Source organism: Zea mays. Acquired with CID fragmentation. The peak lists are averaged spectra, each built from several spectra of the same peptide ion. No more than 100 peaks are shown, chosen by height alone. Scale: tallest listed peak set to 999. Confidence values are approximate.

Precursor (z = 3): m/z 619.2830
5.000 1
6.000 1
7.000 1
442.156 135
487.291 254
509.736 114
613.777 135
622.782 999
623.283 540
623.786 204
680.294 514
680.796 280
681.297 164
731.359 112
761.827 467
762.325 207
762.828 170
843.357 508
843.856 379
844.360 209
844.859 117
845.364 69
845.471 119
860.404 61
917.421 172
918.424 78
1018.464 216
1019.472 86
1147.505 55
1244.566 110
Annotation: internal YYD = 442.156 | y4 = 487.291 | y9^2+ = 509.736 | y11-H2O^2+ = 613.777 | y11^2+ = 622.782 | y11^2+ isotope = 623.283 | y11^2+ 2nd isotope = 623.786 | y12^2+ = 680.294 | y12^2+ isotope = 680.796 | y12^2+ 2nd isotope = 681.297 | y6 = 731.359 | y13^2+ = 761.827 | y13^2+ isotope = 762.325 | y13^2+ 2nd isotope = 762.828 | y14^2+ = 843.357 | y14^2+ isotope = 843.856 | y14^2+ 2nd isotope = 844.360 | y14^2+ 3rd isotope = 844.859 | y7 = 860.404 | y8 = 917.421 | y8 isotope = 918.424 | y9 = 1018.464 | y9 isotope = 1019.472 | y10 = 1147.505 | y11 = 1244.566
Call: AVYYDPETGEEDPSKR [0.99]
Modifications: none; Molecular formula: C80H118N20O31; Theoretical neutral mass: 1854.8272 Da; Bonds covered: 10 of 15